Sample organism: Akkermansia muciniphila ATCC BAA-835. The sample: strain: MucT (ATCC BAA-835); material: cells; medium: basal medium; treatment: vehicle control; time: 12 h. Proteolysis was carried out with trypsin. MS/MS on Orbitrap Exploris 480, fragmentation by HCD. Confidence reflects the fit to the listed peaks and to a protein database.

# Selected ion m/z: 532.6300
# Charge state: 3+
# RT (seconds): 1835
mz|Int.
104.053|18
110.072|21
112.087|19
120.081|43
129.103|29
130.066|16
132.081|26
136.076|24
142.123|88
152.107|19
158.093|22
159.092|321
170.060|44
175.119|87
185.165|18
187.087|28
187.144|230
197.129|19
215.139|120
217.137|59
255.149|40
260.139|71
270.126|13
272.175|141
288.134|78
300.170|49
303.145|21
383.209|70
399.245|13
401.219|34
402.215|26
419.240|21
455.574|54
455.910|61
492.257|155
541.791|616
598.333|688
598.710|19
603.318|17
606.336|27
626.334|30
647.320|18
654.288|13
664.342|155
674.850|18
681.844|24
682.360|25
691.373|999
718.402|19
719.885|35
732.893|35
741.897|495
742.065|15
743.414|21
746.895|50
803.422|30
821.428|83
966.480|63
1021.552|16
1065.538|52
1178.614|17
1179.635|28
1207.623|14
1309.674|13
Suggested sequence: ITWIVYRPGYATR
Est. probability: 99%
Modified residues: none
Elemental formula: C76H114N20O18
Intensity explained: 81%
Protein's organism: Akkermansia muciniphila
Neutral mass: 1594.868 Da
Matched peaks: 175.119 -> y1 +R | 664.342 -> y6 | 492.257 -> y8^2 +YR | 541.791 -> y9^2 +V | 598.333 -> y10^2 +I | 691.373 -> y11^2 +W | 741.897 -> y12^2 +T | 215.139 -> b2 +IT | 401.219 -> b3 +W | 158.093 -> y1-NH3 | 647.320 -> y6-NH3 | 803.422 -> y7-NH3 | 402.215 -> y7-NH3^2 | 966.480 -> y8-NH3 | 1065.538 -> y9-NH3 | 732.893 -> y12-H2O^2 | 197.129 -> b2-H2O | 383.209 -> b3-H2O | 187.144 -> a2 | 260.139 -> int. TW-CO | 270.126 -> int. TW-H2O | 272.175 -> int. WI-CO | 288.134 -> int. TW | 300.170 -> int. WI | 419.240 -> int. VYR | 112.087 -> imm. R-NH3 | 136.076 -> imm. Y | 159.092 -> imm. W